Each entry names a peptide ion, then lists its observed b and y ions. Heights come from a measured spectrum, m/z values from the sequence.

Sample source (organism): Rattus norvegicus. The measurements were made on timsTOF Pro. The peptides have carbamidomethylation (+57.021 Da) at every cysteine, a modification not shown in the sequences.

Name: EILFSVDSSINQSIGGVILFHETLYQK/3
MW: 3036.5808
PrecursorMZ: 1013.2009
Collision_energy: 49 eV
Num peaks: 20
243.1339 65 b2
356.2180 46 b3
438.2347 51 y3
503.2864 34 b4
652.3665 18 y5
724.4008 72 y12(2+)
752.9116 76 y13(2+)
781.4091 32 y6
804.4138 31 b7
809.4536 71 y14(2+)
916.9989 100 y16(2+)
918.4680 23 y7
1065.5364 17 y8
1117.5944 50 y20(2+)
1175.1079 42 y21(2+)
1178.6205 45 y9
1224.6421 32 y22(2+)
1268.1581 34 y23(2+)
1341.6923 38 y24(2+)
1420.6954 65 b13

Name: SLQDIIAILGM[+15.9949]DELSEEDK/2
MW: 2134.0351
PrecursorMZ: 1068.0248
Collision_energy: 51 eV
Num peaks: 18
329.1819 29 b3
444.2089 100 b4
520.2249 51 y4
557.2930 74 b5
607.2570 45 y5
670.3770 48 b6
720.3410 31 y6
741.4141 51 b7
849.3836 35 y7
854.4982 11 b8
964.4106 18 y8
967.5823 48 b9
1111.4459 56 y9
1168.4674 56 y10
1281.5515 12 y11
1394.6355 26 y12
1465.6726 12 y13
1578.7567 18 y14

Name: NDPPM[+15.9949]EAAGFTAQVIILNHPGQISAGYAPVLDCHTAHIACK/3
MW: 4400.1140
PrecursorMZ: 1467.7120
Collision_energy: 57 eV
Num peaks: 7
327.1299 82 b3
771.2978 100 b7
842.3349 80 b8
899.3564 90 b9
1097.4979 51 y9
1183.5726 78 y22(2+)
1521.7301 82 y13